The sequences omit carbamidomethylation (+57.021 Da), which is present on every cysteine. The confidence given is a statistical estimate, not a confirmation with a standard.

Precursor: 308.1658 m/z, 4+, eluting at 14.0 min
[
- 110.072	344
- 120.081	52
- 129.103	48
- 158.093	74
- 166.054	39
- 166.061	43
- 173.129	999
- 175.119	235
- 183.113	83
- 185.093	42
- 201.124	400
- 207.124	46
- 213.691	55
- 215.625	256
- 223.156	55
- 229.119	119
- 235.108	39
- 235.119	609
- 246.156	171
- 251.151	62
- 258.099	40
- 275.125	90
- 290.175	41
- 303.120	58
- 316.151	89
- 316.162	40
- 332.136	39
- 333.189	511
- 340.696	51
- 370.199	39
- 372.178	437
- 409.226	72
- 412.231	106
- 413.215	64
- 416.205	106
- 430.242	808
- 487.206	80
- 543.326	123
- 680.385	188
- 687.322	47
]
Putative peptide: SLDPHHLPSAR, probability 99%
Modifications: none; Elemental formula: C53H84N18O16; Calculated mass: 1228.6313 Da; Precursor error: +2.3 ppm; Share of listed intensity explained: 91%; Backbone bonds with an ion: 9 of 10; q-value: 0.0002; Specificity: one end was not made by the enzyme; Residues the ladder does not order: S1-L2
Interpreted peaks:
H immonium 110.072
y1-NH3+ 158.093
a2+ 173.129
y1+ 175.119
b2-H2O+ 183.113
int. PS 185.093
b2+ 201.124
int. PH-CO 207.124
y4++ 215.625
int. HL-CO 223.156
int. LD 229.119
int. PH 235.119
y2+ 246.156
int. HL 251.151
int. HH 275.125
b3+ 316.151
y3-NH3+ 316.162
y3+ 333.189
y6++ 340.696
int. PHH 372.178
y7++ 409.226
y4-H2O+ 412.231
y4-NH3+ 413.215
y4+ 430.242
int. DPHH 487.206
y5+ 543.326
y6+ 680.385
b6+ 687.322

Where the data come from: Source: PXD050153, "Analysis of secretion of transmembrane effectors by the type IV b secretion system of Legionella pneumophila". The analysed material came from Legionella pneumophila. Proteins were subjected to digestion with trypsin. The spectra come from Q Exactive, and fragmentation was by HCD.